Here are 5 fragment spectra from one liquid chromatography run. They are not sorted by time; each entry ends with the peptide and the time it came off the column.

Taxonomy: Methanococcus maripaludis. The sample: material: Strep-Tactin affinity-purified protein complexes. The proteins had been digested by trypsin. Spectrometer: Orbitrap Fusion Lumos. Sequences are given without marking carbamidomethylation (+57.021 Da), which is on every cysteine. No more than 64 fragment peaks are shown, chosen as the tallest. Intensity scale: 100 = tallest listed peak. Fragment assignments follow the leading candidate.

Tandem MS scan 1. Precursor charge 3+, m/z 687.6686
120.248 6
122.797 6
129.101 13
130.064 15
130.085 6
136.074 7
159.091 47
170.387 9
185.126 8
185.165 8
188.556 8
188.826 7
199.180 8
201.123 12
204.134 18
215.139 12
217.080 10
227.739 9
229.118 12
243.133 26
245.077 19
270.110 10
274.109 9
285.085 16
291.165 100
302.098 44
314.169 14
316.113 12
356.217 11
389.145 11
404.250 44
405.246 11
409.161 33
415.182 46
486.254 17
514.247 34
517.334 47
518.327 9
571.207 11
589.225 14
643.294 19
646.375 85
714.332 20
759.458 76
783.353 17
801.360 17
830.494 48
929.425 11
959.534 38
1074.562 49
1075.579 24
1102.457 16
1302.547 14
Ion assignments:
| m/z | ion |
|---|---|
| 204.13 | y2 +GK |
| 291.17 | y3 +S |
| 404.25 | y4 +I |
| 517.33 | y5 +L |
| 646.38 | y6 +E |
| 759.46 | y7 +L |
| 830.49 | y8 +A |
| 959.53 | y9 +E |
| 1074.56 | y10 +D |
| 302.10 | b3 +N(+0.98)GE |
| 415.18 | b4 +L |
| 514.25 | b5 +V |
| 643.29 | b6 +E |
| 714.33 | b7 +A |
| 801.36 | b8 +S |
| 1102.46 | b10 +WD |
| 1302.55 | b12 +EA |
| 129.10 | y1-H2O |
| 130.09 | y1-NH3 |
| 783.35 | b8-H2O |
| 486.25 | a5 |
| 201.12 | int IS |
| 215.14 | int EL-CO |
| 217.08 | int DE-CO |
| 229.12 | int VE |
| 243.13 | int EL |
| 245.08 | int DE |
| 314.17 | int EAL |
| 316.11 | int DEA |
| 356.22 | int LEL |
| 389.15 | int SWD |
| 159.09 | imm(W) |
Putative peptide: N(+0.98)GELVEASWDEALELISGK
Certainty: good
Other possibilities: N(+0.98)GELVEASWDEAIELISGK (speculative)
Recorded at 99.4 min

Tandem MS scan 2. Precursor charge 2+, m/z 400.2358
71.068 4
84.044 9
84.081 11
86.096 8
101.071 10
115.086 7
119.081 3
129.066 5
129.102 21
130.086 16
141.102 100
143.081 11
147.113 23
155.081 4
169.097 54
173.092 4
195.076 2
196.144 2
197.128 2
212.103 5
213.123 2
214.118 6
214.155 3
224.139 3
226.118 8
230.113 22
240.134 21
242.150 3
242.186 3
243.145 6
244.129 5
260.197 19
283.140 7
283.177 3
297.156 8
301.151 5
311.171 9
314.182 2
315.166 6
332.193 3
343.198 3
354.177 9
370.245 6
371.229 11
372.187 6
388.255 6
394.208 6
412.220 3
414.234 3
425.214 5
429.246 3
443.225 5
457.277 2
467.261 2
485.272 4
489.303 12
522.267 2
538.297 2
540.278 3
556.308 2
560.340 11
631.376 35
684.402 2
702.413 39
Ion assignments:
| m/z | ion |
|---|---|
| 147.11 | y1 +K |
| 260.20 | y2 +L |
| 388.26 | y3 +Q |
| 489.30 | y4 +T |
| 560.34 | y5 +A |
| 631.38 | y6 +A |
| 702.41 | y7 +A |
| 169.10 | b2 +PA |
| 240.13 | b3 +A |
| 311.17 | b4 +A |
| 412.22 | b5 +T |
| 540.28 | b6 +Q |
| 129.10 | y1-H2O |
| 130.09 | y1-NH3 |
| 242.19 | y2-H2O |
| 370.25 | y3-H2O |
| 371.23 | y3-NH3 |
| 684.40 | y7-H2O |
| 343.20 | y7-NH3^2 |
| 394.21 | b5-H2O |
| 522.27 | b6-H2O |
| 141.10 | a2 |
| 283.18 | a4 |
| 115.09 | int AA-CO |
| 143.08 | int AA |
| 155.08 | int AT-H2O |
| 173.09 | int AT |
| 212.10 | int TQ-H2O |
| 214.12 | int AAA |
| 214.16 | int QL-CO |
| 226.12 | int AAT-H2O |
| 230.11 | int TQ |
| 242.15 | int QL |
| 244.13 | int AAT |
| 283.14 | int ATQ-H2O |
| 301.15 | int ATQ |
| 315.17 | int AAAT |
| 372.19 | int AATQ |
| 414.23 | int ATQL |
| 84.04 | imm(Q-NH3) |
| 84.08 | imm(K-NH3) |
| 86.10 | imm(L/I) |
| 101.07 | imm(Q) |
Putative peptide: PAAATQLK
Certainty: firm
Other possibilities: nothing close
Recorded at 38.8 min

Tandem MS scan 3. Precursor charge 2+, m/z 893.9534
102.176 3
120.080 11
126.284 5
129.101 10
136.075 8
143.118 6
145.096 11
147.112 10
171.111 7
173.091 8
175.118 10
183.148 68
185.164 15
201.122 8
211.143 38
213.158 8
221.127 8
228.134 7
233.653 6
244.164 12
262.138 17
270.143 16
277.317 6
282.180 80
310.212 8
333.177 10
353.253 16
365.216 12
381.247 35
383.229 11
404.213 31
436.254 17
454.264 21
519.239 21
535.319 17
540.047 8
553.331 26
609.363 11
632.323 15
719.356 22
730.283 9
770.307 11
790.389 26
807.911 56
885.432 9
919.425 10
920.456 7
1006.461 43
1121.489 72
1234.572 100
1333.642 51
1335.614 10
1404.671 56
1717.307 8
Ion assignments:
| m/z | ion |
|---|---|
| 147.11 | y1 +K |
| 262.14 | y2 +D |
| 333.18 | y3 +A |
| 404.21 | y4 +A |
| 519.24 | y5 +D |
| 632.32 | y6 +L |
| 719.36 | y7 +S |
| 790.39 | y8 +A |
| 919.43 | y9 +E |
| 1006.46 | y10 +S |
| 1121.49 | y11 +D |
| 1234.57 | y12 +L |
| 1333.64 | y13 +V |
| 1404.67 | y14 +A |
| 807.91 | y16^2 +PI |
| 173.09 | b2 +TA |
| 270.14 | b3 +P |
| 383.23 | b4 +I |
| 454.26 | b5 +A |
| 553.33 | b6 +V |
| 129.10 | y1-H2O |
| 365.22 | b4-H2O |
| 436.25 | b5-H2O |
| 535.32 | b6-H2O |
| 145.10 | a2 |
| 885.43 | precursor-NH3^2 |
| 143.12 | int AV-CO |
| 171.11 | int AV |
| 183.15 | int PI-CO |
| 185.16 | int VL-CO |
| 201.12 | int SL |
| 211.14 | int PI |
| 213.16 | int VL |
| 282.18 | int API |
| 381.25 | int PIAV |
Putative peptide: TAPIAVLDSEASLDAADK
Certainty: firm
Other possibilities: nothing close
Recorded at 61.6 min

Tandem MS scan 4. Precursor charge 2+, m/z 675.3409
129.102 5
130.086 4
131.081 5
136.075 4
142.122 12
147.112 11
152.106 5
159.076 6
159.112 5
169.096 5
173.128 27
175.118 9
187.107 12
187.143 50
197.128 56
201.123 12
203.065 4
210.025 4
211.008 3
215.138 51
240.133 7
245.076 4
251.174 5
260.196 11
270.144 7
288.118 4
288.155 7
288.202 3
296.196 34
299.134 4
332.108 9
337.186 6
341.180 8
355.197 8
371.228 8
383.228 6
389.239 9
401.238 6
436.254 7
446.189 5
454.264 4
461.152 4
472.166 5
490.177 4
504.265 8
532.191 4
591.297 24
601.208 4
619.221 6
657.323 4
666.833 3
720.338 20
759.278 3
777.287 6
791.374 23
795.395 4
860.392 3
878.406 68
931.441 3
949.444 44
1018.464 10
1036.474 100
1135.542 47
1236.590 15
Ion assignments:
| m/z | ion |
|---|---|
| 147.11 | y1 +K |
| 260.20 | y2 +I |
| 389.24 | y3 +E |
| 504.27 | y4 +D |
| 591.30 | y5 +S |
| 720.34 | y6 +E |
| 791.37 | y7 +A |
| 878.41 | y8 +S |
| 949.44 | y9 +A |
| 1036.47 | y10 +S |
| 1135.54 | y11 +V |
| 1236.59 | y12 +T |
| 215.14 | b2 +IT |
| 401.24 | b4 +VS |
| 129.10 | y1-H2O |
| 130.09 | y1-NH3 |
| 371.23 | y3-H2O |
| 860.39 | y8-H2O |
| 931.44 | y9-H2O |
| 1018.46 | y10-H2O |
| 197.13 | b2-H2O |
| 296.20 | b3-H2O |
| 383.23 | b4-H2O |
| 454.26 | b5-H2O |
| 187.14 | a2 |
| 666.83 | precursor-NH3^2 |
| 131.08 | int SA-CO |
| 159.08 | int SA |
| 159.11 | int VS-CO |
| 169.10 | int VS-H2O |
| 173.13 | int TV-CO |
| 187.11 | int VS |
| 201.12 | int TV |
| 203.07 | int SD |
| 245.08 | int DE |
| 270.14 | int TVS-H2O |
| 288.12 | int SAE |
| 288.16 | int TVS |
| 332.11 | int ESD |
| 461.15 | int ESDE |
Putative peptide: ITVSASAESDEIK
Certainty: firm
Other possibilities: nothing close
Recorded at 36.1 min

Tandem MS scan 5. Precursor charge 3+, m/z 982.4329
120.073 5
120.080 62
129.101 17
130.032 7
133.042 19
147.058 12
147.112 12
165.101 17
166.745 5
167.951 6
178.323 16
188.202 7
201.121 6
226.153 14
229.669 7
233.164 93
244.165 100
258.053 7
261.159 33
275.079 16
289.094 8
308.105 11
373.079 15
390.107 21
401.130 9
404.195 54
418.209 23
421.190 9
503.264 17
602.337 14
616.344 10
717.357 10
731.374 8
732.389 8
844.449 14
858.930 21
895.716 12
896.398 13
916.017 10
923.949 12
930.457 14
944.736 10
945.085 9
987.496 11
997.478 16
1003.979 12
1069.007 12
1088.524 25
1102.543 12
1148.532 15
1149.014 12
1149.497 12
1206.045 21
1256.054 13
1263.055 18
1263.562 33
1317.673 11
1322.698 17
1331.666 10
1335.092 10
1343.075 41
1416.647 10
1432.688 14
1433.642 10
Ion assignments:
| m/z | ion |
|---|---|
| 147.11 | y1 +K |
| 244.17 | y2 +P |
| 404.20 | y3 +C |
| 503.26 | y4 +V |
| 602.34 | y5 +V |
| 731.37 | y6 +E |
| 844.45 | y7 +L |
| 1088.52 | y9 +DE |
| 1317.67 | y11 +TK |
| 1432.69 | y12 +D |
| 858.93 | y15^2 +GNL |
| 930.46 | y16^2 +E(+14.02) |
| 1003.98 | y17^2 +F |
| 1148.53 | y19^2 +CE |
| 1206.05 | y20^2 +D |
| 1263.06 | y21^2 +N |
| 1343.08 | y22^2 +C |
| 895.72 | y22^3 |
| 944.74 | y23^3 +F |
| 261.16 | b2 +IF |
| 421.19 | b3 +C |
| 129.10 | y1-H2O |
| 226.15 | y2-H2O |
| 233.16 | a2 |
| 275.08 | int CN |
| 308.11 | int FC |
| 390.11 | int CND |
| 120.08 | imm(F) |
| 133.04 | imm(C(cam)) |
| 1263.56 | y21^2 isotope |
Putative peptide: IFCNDCEFE(+14.02)GNLDTKDELEVVCPK
Certainty: good
Other possibilities: nothing close
Recorded at 84.8 min